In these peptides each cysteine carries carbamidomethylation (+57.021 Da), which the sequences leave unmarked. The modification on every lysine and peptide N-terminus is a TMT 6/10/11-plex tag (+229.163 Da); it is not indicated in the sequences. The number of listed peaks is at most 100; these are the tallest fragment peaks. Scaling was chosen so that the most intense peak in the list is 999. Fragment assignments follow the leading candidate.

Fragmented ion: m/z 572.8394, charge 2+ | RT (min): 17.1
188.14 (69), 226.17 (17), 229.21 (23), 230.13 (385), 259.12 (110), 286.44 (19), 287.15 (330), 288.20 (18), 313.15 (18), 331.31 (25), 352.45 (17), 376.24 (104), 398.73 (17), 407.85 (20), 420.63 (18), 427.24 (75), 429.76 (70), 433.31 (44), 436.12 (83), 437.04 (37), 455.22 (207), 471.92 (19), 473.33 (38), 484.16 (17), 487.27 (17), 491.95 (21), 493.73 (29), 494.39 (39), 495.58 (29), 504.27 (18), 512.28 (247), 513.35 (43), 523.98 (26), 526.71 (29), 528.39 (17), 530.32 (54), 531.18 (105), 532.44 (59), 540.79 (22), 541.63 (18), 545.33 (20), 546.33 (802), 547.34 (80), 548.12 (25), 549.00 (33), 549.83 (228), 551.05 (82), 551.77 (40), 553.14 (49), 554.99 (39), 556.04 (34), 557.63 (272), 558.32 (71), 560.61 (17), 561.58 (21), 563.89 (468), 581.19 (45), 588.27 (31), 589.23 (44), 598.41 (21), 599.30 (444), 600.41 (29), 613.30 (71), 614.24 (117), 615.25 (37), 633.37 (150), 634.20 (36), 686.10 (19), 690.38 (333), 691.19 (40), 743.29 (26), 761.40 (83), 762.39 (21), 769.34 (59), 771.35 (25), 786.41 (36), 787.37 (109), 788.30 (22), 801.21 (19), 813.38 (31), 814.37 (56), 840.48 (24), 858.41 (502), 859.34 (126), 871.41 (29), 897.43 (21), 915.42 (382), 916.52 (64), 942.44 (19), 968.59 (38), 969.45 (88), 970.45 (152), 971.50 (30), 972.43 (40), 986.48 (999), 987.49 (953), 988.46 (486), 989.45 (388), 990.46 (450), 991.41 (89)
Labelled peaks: 546.33 = y3, 858.41 = y7, 563.89 = parent-H2O^2, 599.30 = b5, 690.38 = y5, 287.15 = b1, 512.28 = b4, 455.22 = b3, 633.37 = y4, 859.34 = y7 isotope, 259.12 = a1, 376.24 = y1, 761.40 = y6, 547.34 = y3 isotope, 427.24 = a3, 429.76 = y7^2, 769.34 = b7, 433.31 = y2, 513.35 = b4 isotope, 691.19 = y5 isotope, 634.20 = y4 isotope, 600.41 = b5 isotope, 840.48 = y7-H2O, 762.39 = y6 isotope
Peptide: GPAGSP[+15.9949]GK
Estimated confidence: 0.90
Mass error: -1.0 ppm
Explained intensity: 38%
Protein match: Collagen alpha-2(I) chain (Col1a2, Q01149)
Order taken from the database: none

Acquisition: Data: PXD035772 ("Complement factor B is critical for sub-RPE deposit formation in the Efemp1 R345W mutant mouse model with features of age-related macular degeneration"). Taxon: Mus musculus. Proteins were subjected to digestion with trypsin. How were the spectra acquired? On Orbitrap Fusion Lumos, using CID. MS2 resolution: low (0.5 m/z tolerance).